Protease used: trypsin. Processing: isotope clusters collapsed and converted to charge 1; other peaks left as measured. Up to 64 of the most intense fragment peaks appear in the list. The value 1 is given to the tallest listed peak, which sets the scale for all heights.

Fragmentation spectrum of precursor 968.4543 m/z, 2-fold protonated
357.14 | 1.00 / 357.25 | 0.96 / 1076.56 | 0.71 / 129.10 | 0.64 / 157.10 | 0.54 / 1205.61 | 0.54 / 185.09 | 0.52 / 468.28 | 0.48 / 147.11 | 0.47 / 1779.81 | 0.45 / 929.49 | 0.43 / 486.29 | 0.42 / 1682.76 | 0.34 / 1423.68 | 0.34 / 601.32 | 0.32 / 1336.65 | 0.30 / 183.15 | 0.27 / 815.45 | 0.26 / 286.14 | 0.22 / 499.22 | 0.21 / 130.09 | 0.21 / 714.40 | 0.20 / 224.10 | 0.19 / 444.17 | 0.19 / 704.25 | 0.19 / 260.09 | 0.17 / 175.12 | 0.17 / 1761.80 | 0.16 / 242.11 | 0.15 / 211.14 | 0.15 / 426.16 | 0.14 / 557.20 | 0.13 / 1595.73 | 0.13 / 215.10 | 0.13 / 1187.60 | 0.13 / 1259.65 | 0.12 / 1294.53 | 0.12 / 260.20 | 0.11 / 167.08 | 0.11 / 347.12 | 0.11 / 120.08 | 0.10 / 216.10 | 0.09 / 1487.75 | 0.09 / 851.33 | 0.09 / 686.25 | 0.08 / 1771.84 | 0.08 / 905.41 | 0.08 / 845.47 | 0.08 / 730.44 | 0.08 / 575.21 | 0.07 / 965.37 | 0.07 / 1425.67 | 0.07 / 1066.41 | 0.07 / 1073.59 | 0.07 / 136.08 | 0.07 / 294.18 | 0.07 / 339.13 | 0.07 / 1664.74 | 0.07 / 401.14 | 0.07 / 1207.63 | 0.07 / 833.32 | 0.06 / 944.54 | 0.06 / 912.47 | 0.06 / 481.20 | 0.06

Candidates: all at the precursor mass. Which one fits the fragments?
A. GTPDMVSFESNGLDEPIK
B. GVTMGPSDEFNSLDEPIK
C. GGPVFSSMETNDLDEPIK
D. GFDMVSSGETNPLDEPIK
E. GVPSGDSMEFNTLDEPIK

Answer E: GVPSGDSMEFNTLDEPIK. How many b and y ions does each candidate match? 6 for A, 8 for B, 6 for C, 6 for D and 16 for E.

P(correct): 99%
Peak assignments:
m/z 120.08: imm. F
m/z 129.10: a2
m/z 130.09: y1-NH3
m/z 147.11: y1
m/z 157.10: b2
m/z 167.08: int. PS-H2O
m/z 183.15: int. PI-CO
m/z 185.09: int. PS
m/z 211.14: int. PI
m/z 216.10: int. NT
m/z 224.10: int. PSG-H2O
m/z 242.11: int. PSG
m/z 260.09: int. SGD
m/z 260.20: y2
m/z 347.12: int. SGDS
m/z 357.14: int. PSGD
m/z 357.25: y3
m/z 444.17: int. PSGDS
m/z 468.28: y4-H2O
m/z 486.29: y4
m/z 575.21: int. PSGDSM
m/z 601.32: y5
m/z 714.40: y6
m/z 815.45: y7
m/z 912.47: y8-NH3
m/z 929.49: y8
m/z 1076.56: y9
m/z 1187.60: y10-H2O
m/z 1205.61: y10
m/z 1336.65: y11
m/z 1423.68: y12
m/z 1595.73: y14
m/z 1664.74: y15-H2O
m/z 1682.76: y15
m/z 1761.80: y16-H2O
m/z 1779.81: y16